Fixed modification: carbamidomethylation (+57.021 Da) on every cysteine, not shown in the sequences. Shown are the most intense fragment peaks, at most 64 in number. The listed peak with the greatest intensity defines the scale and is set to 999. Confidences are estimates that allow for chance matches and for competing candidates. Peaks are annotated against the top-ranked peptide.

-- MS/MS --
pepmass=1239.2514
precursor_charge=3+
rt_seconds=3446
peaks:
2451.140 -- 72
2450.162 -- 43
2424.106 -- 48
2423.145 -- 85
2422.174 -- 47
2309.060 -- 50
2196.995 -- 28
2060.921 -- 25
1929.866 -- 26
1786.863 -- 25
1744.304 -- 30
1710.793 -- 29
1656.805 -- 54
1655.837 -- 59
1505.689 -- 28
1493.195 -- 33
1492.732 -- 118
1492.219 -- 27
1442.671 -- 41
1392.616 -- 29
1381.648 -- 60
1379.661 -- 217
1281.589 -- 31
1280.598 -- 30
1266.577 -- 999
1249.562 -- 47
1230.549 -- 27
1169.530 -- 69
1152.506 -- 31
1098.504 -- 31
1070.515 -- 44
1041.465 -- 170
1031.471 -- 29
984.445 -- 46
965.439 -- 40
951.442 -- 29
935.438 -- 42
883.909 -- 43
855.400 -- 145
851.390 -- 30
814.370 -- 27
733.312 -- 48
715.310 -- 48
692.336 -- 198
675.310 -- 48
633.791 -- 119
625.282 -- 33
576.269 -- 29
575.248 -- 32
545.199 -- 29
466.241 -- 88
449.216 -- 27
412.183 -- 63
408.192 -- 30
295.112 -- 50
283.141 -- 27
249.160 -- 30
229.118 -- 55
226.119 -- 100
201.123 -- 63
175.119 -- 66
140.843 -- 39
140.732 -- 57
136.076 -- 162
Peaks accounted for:
175.119 y1
466.241 y3
692.336 y5
855.400 y6
984.445 y7
1041.465 y8
1169.530 y9
1266.577 y10
633.791 y10++
1379.661 y11
1492.732 y12
1786.863 y14
1442.671 y23++
1492.219 y24++
1744.304 y29++
229.118 b2
733.312 b7
1280.598 b11
883.909 b16++
1929.866 b17
965.439 b17++
2060.921 b18
2450.162 b21
449.216 y3-NH3
675.310 y5-NH3
1152.506 y9-NH3
1249.562 y10-NH3
625.282 y10-NH3++
715.310 b7-H2O
814.370 b8-H2O
201.123 a2
226.119 internal PQ
283.141 internal PQG
295.112 internal YM
412.183 internal PQGE
575.248 internal PQGEY
136.076 Y immonium
Possible peptides:
1. VEGGTW[Dioxidation]AVYERPNFAGYMYILPQGEYPEYQR: 0.80
Measured neutral mass: 3714.732 Da

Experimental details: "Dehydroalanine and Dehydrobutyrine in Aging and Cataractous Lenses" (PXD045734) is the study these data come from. Species: Homo sapiens. Recorded for this sample: material: lens fiber cells; extract: urea-soluble fraction; lens region: inner nucleus. Proteins were digested with trypsin. The measurements used Q Exactive as the mass spectrometer and HCD for fragmentation.